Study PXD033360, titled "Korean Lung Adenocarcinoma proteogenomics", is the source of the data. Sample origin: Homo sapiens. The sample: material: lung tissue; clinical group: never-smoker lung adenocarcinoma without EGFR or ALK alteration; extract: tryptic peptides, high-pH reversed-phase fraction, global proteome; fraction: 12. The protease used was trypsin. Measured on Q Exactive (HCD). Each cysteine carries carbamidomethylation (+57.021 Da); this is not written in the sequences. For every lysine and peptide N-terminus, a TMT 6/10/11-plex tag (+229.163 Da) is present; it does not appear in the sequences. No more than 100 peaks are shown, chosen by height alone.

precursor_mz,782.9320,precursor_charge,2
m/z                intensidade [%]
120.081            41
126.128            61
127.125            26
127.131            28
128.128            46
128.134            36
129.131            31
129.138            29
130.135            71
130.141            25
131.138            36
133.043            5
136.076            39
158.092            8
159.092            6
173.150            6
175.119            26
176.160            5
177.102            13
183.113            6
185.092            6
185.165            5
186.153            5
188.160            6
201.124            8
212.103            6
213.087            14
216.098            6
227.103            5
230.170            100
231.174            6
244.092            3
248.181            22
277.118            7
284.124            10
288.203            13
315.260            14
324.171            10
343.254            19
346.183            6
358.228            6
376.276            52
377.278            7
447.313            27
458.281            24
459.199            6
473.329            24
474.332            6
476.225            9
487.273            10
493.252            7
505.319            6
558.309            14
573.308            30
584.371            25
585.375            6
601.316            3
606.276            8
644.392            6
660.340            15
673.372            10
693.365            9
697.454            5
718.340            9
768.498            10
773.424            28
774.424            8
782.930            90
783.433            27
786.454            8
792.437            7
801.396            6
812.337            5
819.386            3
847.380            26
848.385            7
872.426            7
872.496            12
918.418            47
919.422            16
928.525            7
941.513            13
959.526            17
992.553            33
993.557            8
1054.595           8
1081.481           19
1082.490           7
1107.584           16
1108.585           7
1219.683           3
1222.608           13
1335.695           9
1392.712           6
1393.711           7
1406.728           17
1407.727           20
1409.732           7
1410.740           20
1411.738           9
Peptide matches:
#1 LDDSLVSIFGNR (99%)
PTMs: only the fixed ones
Calculated monoisotopic mass: 1563.8460 Da
Explained intensity: 59%
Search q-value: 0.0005
Taxon: Homo sapiens
Cleavage: one end was not made by the enzyme
Stretches of unproven order: G10-N11
Ion assignments: 120.08 is immonium F; 126.13 is reporter ion; 127.13 is reporter ion; 127.13 is reporter ion; 128.13 is reporter ion; 128.13 is reporter ion; 129.13 is reporter ion; 129.14 is reporter ion; 130.14 is reporter ion; 130.14 is reporter ion; 131.14 is reporter ion; 158.09 is y1-NH3+; 175.12 is y1+; 230.17 is cleaved tag; 231.17 is cleaved tag 13C; 315.26 is a1+; 343.25 is b1+; 346.18 is y3+; 458.28 is b2+; 476.23 is y4-NH3+; 493.25 is y4+; 573.31 is b3+; 660.34 is b4+; 693.37 is y6+; 773.42 is b5+; 774.42 is b5+ 13C; 782.93 is precursor++; 783.43 is precursor++ 13C; 792.44 is y7+; 872.50 is b6+; 941.51 is b7-H2O+; 959.53 is b7+; 992.55 is y9+; 993.56 is y9+ 13C; 1054.60 is b8-H2O+; 1107.58 is y10+; 1108.59 is y10+ 13C; 1219.68 is b9+; 1222.61 is y11+